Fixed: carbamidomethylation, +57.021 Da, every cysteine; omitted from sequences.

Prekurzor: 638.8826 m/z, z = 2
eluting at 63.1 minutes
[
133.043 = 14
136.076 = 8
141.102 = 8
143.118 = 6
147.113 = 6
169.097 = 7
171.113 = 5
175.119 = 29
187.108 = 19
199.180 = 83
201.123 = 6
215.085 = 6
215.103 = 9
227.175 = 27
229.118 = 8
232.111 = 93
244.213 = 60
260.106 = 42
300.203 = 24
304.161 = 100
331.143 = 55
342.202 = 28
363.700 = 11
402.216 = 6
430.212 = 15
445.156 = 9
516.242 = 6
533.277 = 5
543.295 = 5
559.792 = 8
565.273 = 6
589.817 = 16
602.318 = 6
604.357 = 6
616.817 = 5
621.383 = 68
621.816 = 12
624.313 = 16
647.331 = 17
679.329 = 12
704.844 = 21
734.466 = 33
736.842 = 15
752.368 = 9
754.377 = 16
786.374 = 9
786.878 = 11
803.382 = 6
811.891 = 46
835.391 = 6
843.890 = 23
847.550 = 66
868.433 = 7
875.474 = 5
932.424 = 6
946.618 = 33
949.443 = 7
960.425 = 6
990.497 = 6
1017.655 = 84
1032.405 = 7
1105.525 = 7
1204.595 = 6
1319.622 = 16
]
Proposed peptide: CVAVLLPHVIR
Match confidence: high
Chemical formula: C58H101N17O13S
Calculated monoisotopic mass: 1275.7485 Da
Explained intensity: 51%
Measured neutral mass: 1275.751 Da
Residues whose order the peaks leave open: C1-V2, P7-I10
Assignments:
[
133.043 = 14 [a1]
136.076 = 8 [unknown]
141.102 = 8 [unknown]
143.118 = 6 [int VA-CO]
147.113 = 6 [unknown]
169.097 = 7 [unknown]
171.113 = 5 [int VA]
175.119 = 29 [y1]
187.108 = 19 [unknown]
199.180 = 83 [int LL-CO]
201.123 = 6 [unknown]
215.085 = 6 [unknown]
215.103 = 9 [unknown]
227.175 = 27 [int LL]
229.118 = 8 [unknown]
232.111 = 93 [a2]
244.213 = 60 [unknown]
260.106 = 42 [b2]
300.203 = 24 [unknown]
304.161 = 100 [unknown]
331.143 = 55 [b3]
342.202 = 28 [unknown]
363.700 = 11 [unknown]
402.216 = 6 [a4]
430.212 = 15 [b4]
445.156 = 9 [unknown]
516.242 = 6 [unknown]
533.277 = 5 [unknown]
543.295 = 5 [b5]
559.792 = 8 [unknown]
565.273 = 6 [unknown]
589.817 = 16 [unknown]
602.318 = 6 [unknown]
604.357 = 6 [y5-NH3]
616.817 = 5 [unknown]
621.383 = 68 [y5]
621.816 = 12 [unknown]
624.313 = 16 [unknown]
647.331 = 17 [unknown]
679.329 = 12 [unknown]
704.844 = 21 [unknown]
734.466 = 33 [y6]
736.842 = 15 [unknown]
752.368 = 9 [unknown]
754.377 = 16 [unknown]
786.374 = 9 [unknown]
786.878 = 11 [unknown]
803.382 = 6 [unknown]
811.891 = 46 [unknown]
835.391 = 6 [unknown]
843.890 = 23 [unknown]
847.550 = 66 [y7]
868.433 = 7 [unknown]
875.474 = 5 [unknown]
932.424 = 6 [unknown]
946.618 = 33 [y8]
949.443 = 7 [unknown]
960.425 = 6 [unknown]
990.497 = 6 [unknown]
1017.655 = 84 [y9]
1032.405 = 7 [unknown]
1105.525 = 7 [unknown]
1204.595 = 6 [unknown]
1319.622 = 16 [unknown]
]

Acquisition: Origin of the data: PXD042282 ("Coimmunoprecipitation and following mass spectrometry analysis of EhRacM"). Species: Entamoeba histolytica HM-1:IMSS. Proteolytic enzyme: trypsin. Acquisition was done on Orbitrap Fusion Lumos.